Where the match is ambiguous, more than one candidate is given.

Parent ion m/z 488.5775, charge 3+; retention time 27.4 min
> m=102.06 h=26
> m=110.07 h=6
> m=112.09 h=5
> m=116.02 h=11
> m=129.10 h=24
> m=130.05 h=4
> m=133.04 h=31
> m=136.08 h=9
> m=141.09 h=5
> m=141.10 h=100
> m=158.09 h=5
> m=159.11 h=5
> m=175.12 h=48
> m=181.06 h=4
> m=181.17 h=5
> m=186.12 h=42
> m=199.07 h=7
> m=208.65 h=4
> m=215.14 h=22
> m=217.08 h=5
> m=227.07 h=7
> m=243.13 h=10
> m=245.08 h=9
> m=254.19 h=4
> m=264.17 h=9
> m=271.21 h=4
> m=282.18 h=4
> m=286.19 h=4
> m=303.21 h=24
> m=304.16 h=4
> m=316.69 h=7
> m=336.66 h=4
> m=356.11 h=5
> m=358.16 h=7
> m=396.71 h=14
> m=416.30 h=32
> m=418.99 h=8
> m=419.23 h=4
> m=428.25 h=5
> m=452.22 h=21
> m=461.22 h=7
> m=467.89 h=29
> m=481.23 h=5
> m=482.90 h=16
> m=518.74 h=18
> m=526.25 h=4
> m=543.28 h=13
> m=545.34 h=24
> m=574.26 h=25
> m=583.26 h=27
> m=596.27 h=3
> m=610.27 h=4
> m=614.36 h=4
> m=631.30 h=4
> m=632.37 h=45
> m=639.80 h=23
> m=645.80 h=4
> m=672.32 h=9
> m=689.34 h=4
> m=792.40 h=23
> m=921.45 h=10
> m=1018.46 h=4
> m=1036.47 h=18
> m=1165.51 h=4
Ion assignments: 175.12: y1, 303.21: y2, 416.30: y3, 208.65: y3++, 545.34: y4, 632.37: y5, 316.69: y5++, 792.40: y6, 396.71: y6++, 921.45: y7, 461.22: y7++, 1036.47: y8, 518.74: y8++, 1165.51: y9, 583.26: y9++, 639.80: y10++, 186.12: b1, 428.25: b3, 543.28: b4, 672.32: b5, 336.66: b5++, 158.09: y1-NH3, 286.19: y2-NH3, 264.17: y4-H2O++, 614.36: y5-H2O, 452.22: y7-H2O++, 1018.46: y8-H2O, 574.26: y9-H2O++, 631.30: y10-NH3++, 282.18: b2-NH3, 141.10: b2-H2O++, 526.25: b4-NH3, 271.21: a2, 482.90: precursor-NH3+++, 199.07: int. SE-H2O, 215.14: int. LE-CO, 217.08: int. SE, 227.07: int. ED-H2O, 243.13: int. LE, 245.08: int. ED, 358.16: int. LED, 102.06: Imm-E, 112.09: Imm-R-NH3, 133.04: Imm-C(cam)
Interpretation: (cam)-KLEDEC(cam)SELKR (90%)
Chemical formula: C59H102N18O23S
Calculated monoisotopic mass: 1462.7086 Da
Backbone bonds with an ion: 10 of 10
Neutral mass: 1462.711 Da
Order not fixed by the main ion series: none

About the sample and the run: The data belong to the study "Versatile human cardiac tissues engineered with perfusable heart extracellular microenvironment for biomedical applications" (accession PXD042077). The sample analysed here came from Sus scrofa domesticus. Sample conditions: material: decellularized heart extracellular matrix hydrogel. Protease for the digest: trypsin. Recorded with HCD fragmentation (instrument: Q Exactive HF).